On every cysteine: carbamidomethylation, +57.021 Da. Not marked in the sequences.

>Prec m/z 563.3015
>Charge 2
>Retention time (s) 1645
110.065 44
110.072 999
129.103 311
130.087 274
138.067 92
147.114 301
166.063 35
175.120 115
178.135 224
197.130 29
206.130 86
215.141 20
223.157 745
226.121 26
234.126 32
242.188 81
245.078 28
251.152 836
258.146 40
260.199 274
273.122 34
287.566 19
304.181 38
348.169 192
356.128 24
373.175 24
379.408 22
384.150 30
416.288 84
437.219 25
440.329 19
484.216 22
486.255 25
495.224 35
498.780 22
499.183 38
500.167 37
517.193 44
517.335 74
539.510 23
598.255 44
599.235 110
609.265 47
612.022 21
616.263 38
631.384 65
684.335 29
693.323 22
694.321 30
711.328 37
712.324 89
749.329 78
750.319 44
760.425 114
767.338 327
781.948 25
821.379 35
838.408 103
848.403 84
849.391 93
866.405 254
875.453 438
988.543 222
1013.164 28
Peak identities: 147.11 (y1+ +K), 260.20 (y2+ +I), 416.29 (y4+ +GV), 517.34 (y5+ +T), 631.38 (y6+ +N), 760.43 (y7+ +E), 875.45 (y8+ +D), 988.54 (y9+ +L), 251.15 (b2+ +HL), 495.22 (b4+ +DE), 609.27 (b5+ +N), 767.34 (b7+ +TG), 866.41 (b8+ +V), 129.10 (y1-H2O+), 130.09 (y1-NH3+), 242.19 (y2-H2O+), 486.26 (y9-NH3++), 348.17 (b3-H2O+), 749.33 (b7-H2O+), 750.32 (b7-NH3+), 848.40 (b8-H2O+), 849.39 (b8-NH3+), 223.16 (a2+), 838.41 (a8+), 245.08 (internal DE), 258.15 (internal TGV), 273.12 (internal NTG), 110.07 (Imm-H)
Candidate: HLDENTGVIK
Assignment confidence: 0.99
Mods: none
Theoretical neutral mass: 1124.5826 Da
Precursor error: +5.2 ppm
Backbone bonds with an ion: 9 of 9
Taxon: Homo sapiens
Residues whose order the peaks leave open: none

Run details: Organism: Homo sapiens. Tandem mass spectra were obtained by HCD.